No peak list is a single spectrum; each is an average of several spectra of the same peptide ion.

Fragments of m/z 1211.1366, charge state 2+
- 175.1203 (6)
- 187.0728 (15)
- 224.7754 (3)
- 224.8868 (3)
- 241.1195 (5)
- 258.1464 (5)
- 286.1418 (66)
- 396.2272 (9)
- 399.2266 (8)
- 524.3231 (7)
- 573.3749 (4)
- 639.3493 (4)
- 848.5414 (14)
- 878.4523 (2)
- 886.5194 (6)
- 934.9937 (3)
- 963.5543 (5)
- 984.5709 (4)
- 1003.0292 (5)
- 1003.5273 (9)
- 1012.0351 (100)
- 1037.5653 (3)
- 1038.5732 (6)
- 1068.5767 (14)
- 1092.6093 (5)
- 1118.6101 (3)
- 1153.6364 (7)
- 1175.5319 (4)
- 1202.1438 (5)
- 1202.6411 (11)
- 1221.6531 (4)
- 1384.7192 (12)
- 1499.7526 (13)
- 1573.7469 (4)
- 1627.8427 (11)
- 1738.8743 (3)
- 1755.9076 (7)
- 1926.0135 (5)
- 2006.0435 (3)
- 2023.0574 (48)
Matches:
* DAVIPGLQKDYEEDFKTALLR | 0.99
Mods: none
Theoretical neutral mass: 2420.2587 Da
Explained intensity: 92%
Backbone bonds with an ion: 15 of 20
Protein's organism: Escherichia coli
Order not shown by the fragments: E13-D14, F15-K16, T17-L20
Marked peaks: 175.1203 is y1, 573.3749 is y5, 848.5414 is y7, 1092.6093 is y9, 1221.6531 is y10, 1384.7192 is y11, 1499.7526 is y12, 1627.8427 is y13, 1755.9076 is y14, 878.4523 is y14(2+), 934.9937 is y15(2+), 1926.0135 is y16, 2023.0574 is y17, 1012.0351 is y17(2+), 1068.5767 is y18(2+), 1153.6364 is y20(2+), 187.0728 is b2, 286.1418 is b3, 399.2266 is b4, 1037.5653 is b10, 1573.7469 is b14, 1738.8743 is y14-NH3, 2006.0435 is y17-NH3, 1003.0292 is y17-H2O(2+), 1003.5273 is y17-NH3(2+), 258.1464 is a3, 1202.1438 is p-H2O(2+), 1202.6411 is p-NH3(2+), 396.2272 is internal PGLQ, 524.3231 is internal PGLQK, 639.3493 is internal PGLQKD

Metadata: The sample derives from Escherichia coli. Ion dissociation was performed by HCD.